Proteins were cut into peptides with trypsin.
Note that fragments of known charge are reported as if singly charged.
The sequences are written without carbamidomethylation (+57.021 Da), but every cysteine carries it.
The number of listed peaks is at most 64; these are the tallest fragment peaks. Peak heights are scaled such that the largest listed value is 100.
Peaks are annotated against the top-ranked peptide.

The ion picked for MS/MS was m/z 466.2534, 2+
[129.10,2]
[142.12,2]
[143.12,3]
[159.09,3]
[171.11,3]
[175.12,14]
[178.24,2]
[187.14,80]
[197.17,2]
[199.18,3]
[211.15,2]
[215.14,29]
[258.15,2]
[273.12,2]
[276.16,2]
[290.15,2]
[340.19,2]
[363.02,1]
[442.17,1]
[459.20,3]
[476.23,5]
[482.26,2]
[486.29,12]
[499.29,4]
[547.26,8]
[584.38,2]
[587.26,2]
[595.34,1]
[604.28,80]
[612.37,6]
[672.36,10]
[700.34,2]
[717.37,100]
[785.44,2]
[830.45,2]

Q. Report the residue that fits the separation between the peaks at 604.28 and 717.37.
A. The observed gap, 113.09, agrees with the residue mass of leucine or isoleucine (L/I), 113.08.

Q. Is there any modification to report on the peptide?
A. The answer is no.

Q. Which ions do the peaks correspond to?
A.
  159.09 imm(W)
  175.12 y1
  187.14 a2
  215.14 b2
  587.26 y4-NH3
  604.28 y4
  700.34 y5-NH3
  717.37 y5
  830.45 y6

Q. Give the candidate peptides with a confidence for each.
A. TILDQWR
Match confidence: 0.85
Close rivals: TILQDWR (0.05)
Two adjacent residues could be the other way round.

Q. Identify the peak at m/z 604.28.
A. The peak at m/z 604.28 belongs to y4, i.e. the last 4 residues (DQWR), charge 1+.

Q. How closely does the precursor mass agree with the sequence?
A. The theoretical value, m/z 466.2534, yields a relative error of -0.1 ppm.

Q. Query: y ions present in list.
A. y1, y4, y5 and y6.